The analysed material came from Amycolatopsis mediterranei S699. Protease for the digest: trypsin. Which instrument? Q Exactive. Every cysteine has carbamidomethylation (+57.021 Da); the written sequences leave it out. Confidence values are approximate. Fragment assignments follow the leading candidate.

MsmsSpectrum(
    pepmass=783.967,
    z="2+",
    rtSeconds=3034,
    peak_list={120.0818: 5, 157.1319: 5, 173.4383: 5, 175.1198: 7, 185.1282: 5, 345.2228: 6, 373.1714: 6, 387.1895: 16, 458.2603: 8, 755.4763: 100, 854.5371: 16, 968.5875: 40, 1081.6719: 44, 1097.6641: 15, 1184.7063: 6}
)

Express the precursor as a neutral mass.
Taking the proton mass 1.00728 off the m/z and then multiplying by 2 gives 1565.919 Da.

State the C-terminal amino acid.
That is arginine (R).

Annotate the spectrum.
mz,ion
175.1198,y1 +R
345.2228,y3 +VA
755.4763,y7
854.5371,y8 +V
968.5875,y9 +N
1081.6719,y10 +L
185.1282,b2 +LA
387.1895,b4 +SD
157.1319,a2
373.1714,int ASDV

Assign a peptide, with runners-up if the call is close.
LASDVLNVPTLVVAR
Estimated confidence: 0.99
Lower-ranked matches: none close